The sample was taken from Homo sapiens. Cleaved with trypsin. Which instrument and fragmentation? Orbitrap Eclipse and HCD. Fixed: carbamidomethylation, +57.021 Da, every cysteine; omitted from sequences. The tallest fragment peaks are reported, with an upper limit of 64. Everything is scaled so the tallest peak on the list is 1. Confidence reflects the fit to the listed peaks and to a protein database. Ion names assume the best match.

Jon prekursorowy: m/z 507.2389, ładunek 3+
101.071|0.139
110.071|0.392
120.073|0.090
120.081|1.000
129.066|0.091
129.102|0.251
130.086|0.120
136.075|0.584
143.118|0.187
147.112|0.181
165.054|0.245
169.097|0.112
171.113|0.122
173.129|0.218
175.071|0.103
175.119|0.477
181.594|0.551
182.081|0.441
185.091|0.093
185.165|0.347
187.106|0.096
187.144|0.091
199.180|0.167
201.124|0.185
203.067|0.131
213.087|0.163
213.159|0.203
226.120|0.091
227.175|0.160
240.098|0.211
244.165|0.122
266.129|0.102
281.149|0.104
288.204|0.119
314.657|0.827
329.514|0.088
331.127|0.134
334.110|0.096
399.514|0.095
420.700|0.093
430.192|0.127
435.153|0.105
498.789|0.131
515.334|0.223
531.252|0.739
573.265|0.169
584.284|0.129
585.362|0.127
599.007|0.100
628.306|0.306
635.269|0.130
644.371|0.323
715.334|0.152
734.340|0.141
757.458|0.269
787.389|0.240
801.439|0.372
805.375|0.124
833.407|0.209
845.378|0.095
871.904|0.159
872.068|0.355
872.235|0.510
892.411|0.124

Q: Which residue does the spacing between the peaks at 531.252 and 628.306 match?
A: Measured gap 97.054 versus residue mass 97.053: a match to proline (P).

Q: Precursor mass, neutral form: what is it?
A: Using (m/z − 1.00728) × 3, the mass is 1518.695 Da.

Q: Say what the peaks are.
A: {"175.12": "y1 +R", "531.25": "y5", "266.13": "y5++", "628.31": "y6 +P", "314.66": "y6++", "715.33": "y7 +S", "203.07": "b2 +SD", "331.13": "b3 +Q", "430.19": "b4 +V", "805.38": "b7 +EVF", "892.41": "b8 +S", "845.38": "y8-NH3", "175.07": "a2", "101.07": "immonium Q", "120.08": "immonium F"}

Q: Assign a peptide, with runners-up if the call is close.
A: SDQVEVFSPPGSDR
P(correct): 0.99

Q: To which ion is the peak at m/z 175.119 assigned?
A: m/z 175.119 represents y1, namely the last residue (R), charge 1+.

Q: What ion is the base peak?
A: The signal at m/z 120.081 corresponds to immonium F, namely the immonium ion of phenylalanine.

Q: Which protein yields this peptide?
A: Collagen alpha-2(VI) chain (COL6A2, P12110), residues 102 to 115.